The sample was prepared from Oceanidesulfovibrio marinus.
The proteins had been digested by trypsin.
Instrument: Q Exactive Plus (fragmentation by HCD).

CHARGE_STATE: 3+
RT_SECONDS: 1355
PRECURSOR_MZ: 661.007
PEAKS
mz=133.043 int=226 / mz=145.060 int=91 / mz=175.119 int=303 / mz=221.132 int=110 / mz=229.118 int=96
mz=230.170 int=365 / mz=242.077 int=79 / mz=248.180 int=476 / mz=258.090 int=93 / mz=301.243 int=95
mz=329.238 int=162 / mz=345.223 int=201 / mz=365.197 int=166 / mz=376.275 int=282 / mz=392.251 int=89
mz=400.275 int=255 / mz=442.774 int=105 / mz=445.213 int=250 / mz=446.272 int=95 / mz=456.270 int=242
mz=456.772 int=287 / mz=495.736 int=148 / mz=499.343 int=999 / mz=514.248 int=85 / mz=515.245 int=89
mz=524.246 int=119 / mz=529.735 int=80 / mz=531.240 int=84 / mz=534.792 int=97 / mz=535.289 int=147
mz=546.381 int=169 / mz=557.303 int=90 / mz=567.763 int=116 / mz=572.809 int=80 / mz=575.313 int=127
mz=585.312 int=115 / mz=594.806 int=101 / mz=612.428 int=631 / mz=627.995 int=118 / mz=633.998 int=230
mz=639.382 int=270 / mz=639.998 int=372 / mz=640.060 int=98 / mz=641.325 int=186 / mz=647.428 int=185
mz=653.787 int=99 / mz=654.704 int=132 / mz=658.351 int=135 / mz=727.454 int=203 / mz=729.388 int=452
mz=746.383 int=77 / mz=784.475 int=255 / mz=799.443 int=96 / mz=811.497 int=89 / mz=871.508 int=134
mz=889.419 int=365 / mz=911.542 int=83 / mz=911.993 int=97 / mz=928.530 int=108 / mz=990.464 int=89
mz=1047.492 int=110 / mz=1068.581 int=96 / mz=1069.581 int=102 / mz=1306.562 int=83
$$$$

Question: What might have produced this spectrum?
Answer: [+229.1629]-VAVINGSGTC[+57.0215]AM[+15.9949]ETAVR [0.99]

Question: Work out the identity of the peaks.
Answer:
175.119,y1
345.223,y3
446.272,y4
575.313,y5
329.238,b1
400.275,b2
499.343,b3
612.428,b4
557.303,y5-H2O
658.351,y6-CH4SO
729.388,y7-CH4SO
889.419,y8-CH4SO
990.464,y9-CH4SO
1047.492,y10-CH4SO
301.243,a1
133.043,immonium C(cam)
230.170,whole tag

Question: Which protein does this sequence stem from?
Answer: Alanine--glyoxylate aminotransferase family protein (E8L03_19255, A0ABX6NMI2), residues 64 to 80; number of other genes with the same peptide: 1.